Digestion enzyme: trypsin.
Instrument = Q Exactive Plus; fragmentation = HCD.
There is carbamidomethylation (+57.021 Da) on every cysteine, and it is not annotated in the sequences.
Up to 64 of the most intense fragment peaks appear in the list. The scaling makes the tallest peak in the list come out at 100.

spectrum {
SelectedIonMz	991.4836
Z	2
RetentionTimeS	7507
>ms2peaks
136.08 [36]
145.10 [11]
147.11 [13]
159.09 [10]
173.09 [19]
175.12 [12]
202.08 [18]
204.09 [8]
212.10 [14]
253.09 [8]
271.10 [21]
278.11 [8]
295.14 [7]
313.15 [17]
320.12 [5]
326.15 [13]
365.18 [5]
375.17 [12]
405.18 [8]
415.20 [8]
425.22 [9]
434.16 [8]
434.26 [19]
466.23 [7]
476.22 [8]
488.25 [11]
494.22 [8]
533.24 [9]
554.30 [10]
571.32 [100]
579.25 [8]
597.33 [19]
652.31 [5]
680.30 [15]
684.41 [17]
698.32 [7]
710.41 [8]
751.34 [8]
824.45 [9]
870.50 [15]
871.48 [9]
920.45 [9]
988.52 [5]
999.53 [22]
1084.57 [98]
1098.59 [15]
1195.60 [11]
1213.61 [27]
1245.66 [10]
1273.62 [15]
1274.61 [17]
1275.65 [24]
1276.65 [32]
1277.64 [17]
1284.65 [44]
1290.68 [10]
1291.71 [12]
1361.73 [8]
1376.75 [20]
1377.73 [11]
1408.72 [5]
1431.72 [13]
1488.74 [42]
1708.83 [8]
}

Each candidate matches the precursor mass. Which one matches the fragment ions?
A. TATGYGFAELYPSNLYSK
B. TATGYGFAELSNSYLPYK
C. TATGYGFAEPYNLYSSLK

Answer: C, TATGYGFAEPYNLYSSLK. Totals of matched b and y ions: 10 for A, 10 for B and 14 for C.

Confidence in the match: 0.99
Assignments:
m/z 136.08: imm(Y)
m/z 145.10: a2
m/z 147.11: y1
m/z 173.09: b2
m/z 278.11: YN internal
m/z 313.15: b4-H2O
m/z 375.17: PYN internal
m/z 405.18: GFAE internal
m/z 434.26: y4
m/z 466.23: a5
m/z 476.22: b5-H2O
m/z 488.25: PYNL internal
m/z 494.22: b5
m/z 533.24: b6-H2O
m/z 597.33: y5
m/z 680.30: b7-H2O
m/z 698.32: b7
m/z 710.41: y6
m/z 751.34: b8-H2O
m/z 824.45: y7
m/z 1084.57: y9
m/z 1195.60: y10-H2O
m/z 1213.61: y10
m/z 1284.65: y11
m/z 1431.72: y12
m/z 1488.74: y13
m/z 1708.83: y15